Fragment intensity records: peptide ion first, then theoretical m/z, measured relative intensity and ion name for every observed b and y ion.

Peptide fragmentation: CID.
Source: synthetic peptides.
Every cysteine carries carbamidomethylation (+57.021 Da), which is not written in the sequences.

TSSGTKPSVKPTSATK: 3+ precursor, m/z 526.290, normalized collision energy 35
189.087	6	b2
302.669	8	y6²⁺
366.716	4	y7²⁺
416.250	2	y8²⁺
487.269	8	b10²⁺
507.277	2	y5
508.293	25	y10²⁺
562.283	1	b6
572.340	4	y11²⁺
586.320	4	b12²⁺
604.330	39	y6
622.864	5	y12²⁺
651.375	22	y13²⁺
694.891	100	y14²⁺
715.878	5	b15²⁺
732.425	2	y7
738.407	12	y15²⁺
845.436	8	b9
973.531	3	b10
1015.578	5	y10

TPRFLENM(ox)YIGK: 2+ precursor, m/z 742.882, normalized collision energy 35
317.218	33	y3
480.282	33	y4
503.245	17	b8²⁺
584.776	50	b9²⁺
615.361	33	b5
627.317	33	y5
641.318	17	b10²⁺
643.832	33	y10²⁺
692.358	17	y11²⁺
1005.482	33	b8
1168.546	67	b9
1281.630	100	b10
1338.651	33	b11

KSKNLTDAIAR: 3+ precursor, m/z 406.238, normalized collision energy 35
246.156	11	y2
286.182	2	b5²⁺
323.680	2	y6²⁺
336.706	11	b6²⁺
359.240	17	y3
394.219	32	b7²⁺
430.277	28	y4
501.291	4	y9²⁺
545.304	100	y5
571.356	2	b5
646.352	6	y6

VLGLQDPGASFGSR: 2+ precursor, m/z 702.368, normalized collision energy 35
213.160	3	b2
270.181	11	b3
319.172	4	y3
383.265	8	b4
389.696	3	y8²⁺
466.241	10	y4
511.324	20	b5
553.273	19	y5
567.781	6	y11²⁺
596.291	32	y12²⁺
624.310	9	y6
626.351	42	b6
652.833	11	y13²⁺
681.331	18	y7
723.404	2	b7
778.384	100	y8
780.425	4	b8
851.462	13	b9
893.411	55	y9
938.494	6	b10
1021.470	37	y10
1085.563	4	b11
1134.554	2	y11
1142.584	3	b12
1191.575	16	y12
1229.616	1	b13